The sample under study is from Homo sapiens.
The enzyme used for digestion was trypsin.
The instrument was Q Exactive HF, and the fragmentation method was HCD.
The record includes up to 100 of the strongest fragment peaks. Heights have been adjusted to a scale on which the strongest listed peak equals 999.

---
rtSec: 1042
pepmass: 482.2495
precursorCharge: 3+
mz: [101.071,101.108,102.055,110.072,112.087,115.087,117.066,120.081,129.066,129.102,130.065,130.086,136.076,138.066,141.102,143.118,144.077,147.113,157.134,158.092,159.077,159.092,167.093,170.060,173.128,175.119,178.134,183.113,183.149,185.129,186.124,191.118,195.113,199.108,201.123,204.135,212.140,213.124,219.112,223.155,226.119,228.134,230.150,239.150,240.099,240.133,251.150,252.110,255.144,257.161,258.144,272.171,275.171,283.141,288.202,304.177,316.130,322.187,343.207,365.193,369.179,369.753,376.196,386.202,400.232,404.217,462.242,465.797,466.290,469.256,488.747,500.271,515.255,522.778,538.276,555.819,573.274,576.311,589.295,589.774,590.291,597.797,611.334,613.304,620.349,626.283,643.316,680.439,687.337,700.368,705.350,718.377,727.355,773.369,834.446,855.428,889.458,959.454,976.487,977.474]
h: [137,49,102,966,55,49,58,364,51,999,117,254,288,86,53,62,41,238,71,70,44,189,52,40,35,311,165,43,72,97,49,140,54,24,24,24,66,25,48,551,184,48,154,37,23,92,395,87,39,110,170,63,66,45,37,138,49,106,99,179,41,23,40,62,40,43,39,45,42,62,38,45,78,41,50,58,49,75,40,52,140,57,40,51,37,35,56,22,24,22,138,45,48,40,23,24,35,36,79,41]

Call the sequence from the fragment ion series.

Neutral mass 1443.727 Da (precursor m/z 482.2495, 3+).

y series, reading in from the C-terminus, initial value water plus a proton (19.018):
y1 147.113: +128.095 = K
y2 275.171: +128.058 = Q
y3 404.217: +129.046 = E
y4 590.291: +186.074 = W
y5 718.377: +128.086 = K
y7 889.458: +171.081 = a mass that would fit G + N
y8 976.487: +87.029 = S
From: last y ion; to: whole peptide (MH+); difference: 468.25 = unidentified residues

b series, reading in from the N-terminus, initial value a proton (1.007):
b2 251.150: +250.143 = a mass that would fit H + L/I
b3 322.187: +71.037 = A
b4 469.256: +147.069 = F
b6 613.304: +144.048 = a mass that would fit G + S
b7 727.355: +114.051 = N

Across the two ladders, b 613.304 to the complement of y 889.458: 57.02 = G

From these steps alone: <gap 250.143>AFSGNKWEQK.

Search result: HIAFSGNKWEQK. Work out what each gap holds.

Gap 250.143 -> HI (250.143)
Calculated mass 1443.726 Da; observed 1443.727 Da.

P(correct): 0.99
Marked peaks: 101.071 is immonium Q | 101.108 is immonium K | 102.055 is immonium E | 110.072 is immonium H | 120.081 is immonium F | 129.102 is y1-H2O | 130.086 is y1-NH3 | 147.113 is y1 | 157.134 is int(IA-CO) | 159.092 is immonium W | 185.129 is int(IA) | 191.118 is int(AF-CO) | 219.112 is int(AF) | 223.155 is a2 | 251.150 is b2 | 257.161 is y2-H2O | 258.144 is y2-NH3 | 275.171 is y2 | 304.177 is b3-H2O | 316.130 is int(WE) | 322.187 is b3 | 386.202 is y3-H2O | 404.217 is y3 | 469.256 is b4 | 488.747 is y8²⁺ | 538.276 is b5-H2O | 573.274 is y4-NH3 | 589.295 is y10-NH3²⁺ | 590.291 is y4 | 597.797 is y10²⁺ | 613.304 is b6 | 700.368 is y5-H2O | 718.377 is y5 | 727.355 is b7 | 889.458 is y7 | 959.454 is y8-NH3 | 976.487 is y8